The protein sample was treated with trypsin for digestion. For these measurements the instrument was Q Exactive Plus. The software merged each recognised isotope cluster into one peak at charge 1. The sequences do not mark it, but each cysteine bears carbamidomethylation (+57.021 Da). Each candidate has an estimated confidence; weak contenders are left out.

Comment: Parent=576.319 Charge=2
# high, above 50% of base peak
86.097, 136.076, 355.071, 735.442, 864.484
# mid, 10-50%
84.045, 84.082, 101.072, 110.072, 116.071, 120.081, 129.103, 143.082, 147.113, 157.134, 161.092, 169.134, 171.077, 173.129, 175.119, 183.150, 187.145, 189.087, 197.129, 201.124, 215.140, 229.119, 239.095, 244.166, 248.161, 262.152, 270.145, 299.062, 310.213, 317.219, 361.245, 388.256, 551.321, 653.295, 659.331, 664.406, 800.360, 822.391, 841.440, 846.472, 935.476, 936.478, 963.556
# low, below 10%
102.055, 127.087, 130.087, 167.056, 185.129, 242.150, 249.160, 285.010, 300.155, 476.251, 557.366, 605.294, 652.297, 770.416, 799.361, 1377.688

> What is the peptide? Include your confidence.
STVEAIYAGIK
ID confidence: near certain, 99%

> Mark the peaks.
y1 at 147.113; y3 at 317.219; y4 at 388.256; y5 at 551.321; y6 at 664.406; y7 at 735.442; y8 at 864.484; y9 at 963.556; b2 at 189.087; y1-H2O at 129.103; y1-NH3 at 130.087; y8-H2O at 846.472; b2-H2O at 171.077; b3-H2O at 270.145; a2 at 161.092; int AI-CO at 157.134; int TV-CO at 173.129; int AI at 185.129; int TV at 201.124; int VE at 229.119; int AGI at 242.150; int VEA at 300.155; immonium E-H2O at 84.045; immonium K-NH3 at 84.082; immonium L/I at 86.097; immonium E at 102.055; immonium Y at 136.076

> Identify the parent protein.
Aspartate--ammonia ligase (asnA, A0AB37VLY0), residues 135 to 145 (other genes whose proteins hold it: 1).

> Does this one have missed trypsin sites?
No site was missed.